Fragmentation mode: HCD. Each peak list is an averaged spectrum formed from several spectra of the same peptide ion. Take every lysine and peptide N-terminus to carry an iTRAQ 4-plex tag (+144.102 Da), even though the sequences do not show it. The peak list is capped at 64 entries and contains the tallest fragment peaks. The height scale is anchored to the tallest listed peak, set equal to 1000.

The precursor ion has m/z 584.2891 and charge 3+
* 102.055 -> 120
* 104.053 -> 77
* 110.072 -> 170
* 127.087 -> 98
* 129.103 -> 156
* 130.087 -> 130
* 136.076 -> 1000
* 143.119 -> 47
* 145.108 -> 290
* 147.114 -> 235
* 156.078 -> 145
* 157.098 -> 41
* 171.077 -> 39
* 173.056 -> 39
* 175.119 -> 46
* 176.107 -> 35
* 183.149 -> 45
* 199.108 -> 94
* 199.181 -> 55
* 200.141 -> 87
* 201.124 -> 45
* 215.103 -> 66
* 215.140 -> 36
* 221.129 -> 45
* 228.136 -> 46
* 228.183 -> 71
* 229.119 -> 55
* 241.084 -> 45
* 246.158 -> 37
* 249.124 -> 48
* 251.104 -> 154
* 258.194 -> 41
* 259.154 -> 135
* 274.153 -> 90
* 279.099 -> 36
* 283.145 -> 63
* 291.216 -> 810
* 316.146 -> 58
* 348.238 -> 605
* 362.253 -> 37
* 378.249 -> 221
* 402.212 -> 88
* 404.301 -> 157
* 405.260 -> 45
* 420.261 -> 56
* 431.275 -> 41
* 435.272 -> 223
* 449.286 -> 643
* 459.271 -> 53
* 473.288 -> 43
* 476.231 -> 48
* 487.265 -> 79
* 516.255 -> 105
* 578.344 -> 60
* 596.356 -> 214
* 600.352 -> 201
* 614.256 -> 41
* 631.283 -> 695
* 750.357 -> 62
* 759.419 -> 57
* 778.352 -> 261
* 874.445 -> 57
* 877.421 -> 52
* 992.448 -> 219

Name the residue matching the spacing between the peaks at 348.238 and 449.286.
The difference is 101.048, which corresponds to threonine (T), residue mass 101.048.

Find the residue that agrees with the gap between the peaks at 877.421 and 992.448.
That is a gap of 115.027, so it matches aspartate (D) (residue mass 115.027).

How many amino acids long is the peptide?
Peptide length = 12 residues.

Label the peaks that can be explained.
291.216 is y1+ +K; 348.238 is y2+ +G; 449.286 is y3+ +T; 596.356 is y4+ +F; 759.419 is y5+ +Y; 874.445 is y6+ +D; 487.265 is y7++ +V; 274.153 is b1+ +E; 402.212 is b2+ +Q; 516.255 is b3+ +N; 631.283 is b4+ +D; 778.352 is b5+ +F; 877.421 is b6+ +V; 992.448 is b7+ +D; 431.275 is y3-H2O+; 578.344 is y4-H2O+; 614.256 is b4-NH3+; 246.158 is a1+; 750.357 is a5+; 215.103 is VD internal; 221.129 is FT-CO internal; 249.124 is FT internal; 251.104 is DY-CO internal; 279.099 is DY internal; 102.055 is immonium E; 136.076 is immonium Y; 145.108 is tag ion

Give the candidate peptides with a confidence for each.
EQNDFVDYFTGK - secure

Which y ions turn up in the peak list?
y1, y2, y3, y4, y5, y6 and y7.

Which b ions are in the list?
b1, b2, b3, b4, b5, b6 and b7.